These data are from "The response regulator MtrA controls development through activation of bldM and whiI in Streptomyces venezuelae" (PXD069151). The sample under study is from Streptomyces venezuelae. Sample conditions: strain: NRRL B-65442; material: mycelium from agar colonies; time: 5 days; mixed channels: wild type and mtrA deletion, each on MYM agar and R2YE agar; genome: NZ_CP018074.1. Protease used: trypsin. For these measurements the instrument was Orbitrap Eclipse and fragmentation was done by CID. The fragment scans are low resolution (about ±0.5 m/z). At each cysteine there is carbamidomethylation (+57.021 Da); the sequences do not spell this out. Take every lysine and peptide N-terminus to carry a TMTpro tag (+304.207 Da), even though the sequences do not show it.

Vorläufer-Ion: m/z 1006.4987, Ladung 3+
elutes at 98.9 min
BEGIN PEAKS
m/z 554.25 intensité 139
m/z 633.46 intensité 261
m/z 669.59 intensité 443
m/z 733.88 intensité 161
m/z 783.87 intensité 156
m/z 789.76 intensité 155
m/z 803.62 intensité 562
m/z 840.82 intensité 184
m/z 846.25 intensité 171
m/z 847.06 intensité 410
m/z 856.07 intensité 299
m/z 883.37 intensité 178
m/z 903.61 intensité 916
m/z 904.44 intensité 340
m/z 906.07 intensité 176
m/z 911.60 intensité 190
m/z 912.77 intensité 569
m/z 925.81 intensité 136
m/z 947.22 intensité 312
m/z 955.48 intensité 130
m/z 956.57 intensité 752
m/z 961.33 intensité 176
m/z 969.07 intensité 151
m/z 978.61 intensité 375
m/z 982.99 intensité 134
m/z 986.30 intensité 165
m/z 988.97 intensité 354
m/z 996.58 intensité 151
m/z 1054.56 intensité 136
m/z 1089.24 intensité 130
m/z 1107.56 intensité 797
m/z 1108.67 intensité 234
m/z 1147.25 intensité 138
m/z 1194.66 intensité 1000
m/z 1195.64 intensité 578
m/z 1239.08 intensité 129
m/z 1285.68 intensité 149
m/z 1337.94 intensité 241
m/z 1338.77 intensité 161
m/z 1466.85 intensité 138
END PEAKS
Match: FSADGTIGANVGATGSLSPVDYNATDGR
Posterior probability: 90%
Modified residues: only the fixed ones | Formula: C122[13C]7H202N34[15N]2O47 | Calculated mass: 3016.4699 Da | Precursor mass error: +1.5 ppm | Explained intensity: 70% | From protein: Amine oxidase (DEJ46_08910, A0A5P2AQR5) | Taxon: Streptomyces venezuelae | Neutral mass: 3016.474 Da
Peak identities:
BEGIN PEAKS
m/z 554.25 intensité 139 "n/a"
m/z 633.46 intensité 261 "y6"
m/z 669.59 intensité 443 "b11++"
m/z 733.88 intensité 161 "n/a"
m/z 783.87 intensité 156 "b14++"
m/z 789.76 intensité 155 "n/a"
m/z 803.62 intensité 562 "b15-H2O++ or y16-H2O++"
m/z 840.82 intensité 184 "y17++"
m/z 846.25 intensité 171 "n/a"
m/z 847.06 intensité 410 "b16-H2O++"
m/z 856.07 intensité 299 "b16++"
m/z 883.37 intensité 178 "b6"
m/z 903.61 intensité 916 "b17-H2O++"
m/z 904.44 intensité 340 "n/a"
m/z 906.07 intensité 176 "n/a"
m/z 911.60 intensité 190 "y8"
m/z 912.77 intensité 569 "b17++"
m/z 925.81 intensité 136 "n/a"
m/z 947.22 intensité 312 "b18-H2O++ or y19++"
m/z 955.48 intensité 130 "n/a"
m/z 956.57 intensité 752 "n/a"
m/z 961.33 intensité 176 "n/a"
m/z 969.07 intensité 151 "n/a"
m/z 978.61 intensité 375 "b7-H2O"
m/z 982.99 intensité 134 "y20++"
m/z 986.30 intensité 165 "n/a"
m/z 988.97 intensité 354 "n/a"
m/z 996.58 intensité 151 "b7"
m/z 1054.56 intensité 136 "n/a"
m/z 1089.24 intensité 130 "n/a"
m/z 1107.56 intensité 797 "y10"
m/z 1108.67 intensité 234 "y10 isotope"
m/z 1147.25 intensité 138 "y24++"
m/z 1194.66 intensité 1000 "y11"
m/z 1195.64 intensité 578 "y11 isotope"
m/z 1239.08 intensité 129 "n/a"
m/z 1285.68 intensité 149 "b24++"
m/z 1337.94 intensité 241 "b11"
m/z 1338.77 intensité 161 "b11 isotope"
m/z 1466.85 intensité 138 "n/a"
END PEAKS